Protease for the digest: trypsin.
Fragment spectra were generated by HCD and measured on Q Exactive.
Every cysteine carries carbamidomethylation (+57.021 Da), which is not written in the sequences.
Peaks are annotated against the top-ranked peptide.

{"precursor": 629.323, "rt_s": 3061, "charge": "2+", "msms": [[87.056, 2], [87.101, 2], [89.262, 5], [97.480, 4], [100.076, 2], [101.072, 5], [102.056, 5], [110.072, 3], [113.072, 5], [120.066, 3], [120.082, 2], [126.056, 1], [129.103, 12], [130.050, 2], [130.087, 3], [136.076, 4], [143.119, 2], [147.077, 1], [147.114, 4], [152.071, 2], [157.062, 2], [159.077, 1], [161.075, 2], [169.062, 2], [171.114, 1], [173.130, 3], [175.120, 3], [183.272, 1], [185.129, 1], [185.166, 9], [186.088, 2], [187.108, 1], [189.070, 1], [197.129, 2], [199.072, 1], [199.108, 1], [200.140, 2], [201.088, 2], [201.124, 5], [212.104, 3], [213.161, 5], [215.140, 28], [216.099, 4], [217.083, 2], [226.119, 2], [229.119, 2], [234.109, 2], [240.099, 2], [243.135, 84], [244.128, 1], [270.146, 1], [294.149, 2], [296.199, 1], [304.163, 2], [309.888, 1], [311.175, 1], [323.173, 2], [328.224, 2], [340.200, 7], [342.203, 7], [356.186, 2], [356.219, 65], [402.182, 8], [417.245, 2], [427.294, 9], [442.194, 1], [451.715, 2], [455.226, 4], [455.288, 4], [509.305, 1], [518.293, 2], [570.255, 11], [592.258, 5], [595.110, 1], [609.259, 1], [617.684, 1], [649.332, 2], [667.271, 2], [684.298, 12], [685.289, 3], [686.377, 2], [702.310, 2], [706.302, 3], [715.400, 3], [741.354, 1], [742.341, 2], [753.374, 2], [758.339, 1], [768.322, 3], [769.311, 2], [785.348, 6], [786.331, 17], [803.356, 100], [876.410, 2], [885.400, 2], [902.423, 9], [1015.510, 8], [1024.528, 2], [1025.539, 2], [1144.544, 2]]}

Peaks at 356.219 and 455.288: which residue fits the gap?
The spacing of 99.069 matches valine (V), whose residue mass is 99.068.

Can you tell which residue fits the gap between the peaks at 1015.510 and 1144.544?
A difference of 129.034 is observed; it matches glutamate (E), residue mass 129.043.

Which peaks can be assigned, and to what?
ion	m/z
y1	120.066
y2	234.109
y5	592.258
y6	706.302
y7	803.356
y7²⁺	402.182
y8	902.423
y8²⁺	451.715
y9	1015.510
y10	1144.544
b2	243.135
b3	356.219
b4	455.288
b9	1024.528
y1-H2O	102.056
y2-H2O	216.099
y2-NH3	217.083
y7-H2O	785.348
y7-NH3	786.331
y8-NH3	885.400
a2	215.140
a3	328.224
a4	427.294
int. IV-CO	185.166
int. VP	197.129
int. PN	212.104
int. IV	213.161
int. KD	244.128
int. VPN	311.175
int. PNK	340.200
int. EIV	342.203
int. PNKD	455.226
int. PNKDD	570.255
int. PNKDDN	684.298
N immonium	87.056
b9 iso1	1025.539

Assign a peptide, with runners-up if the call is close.
IEIVPNKDDNT (99%)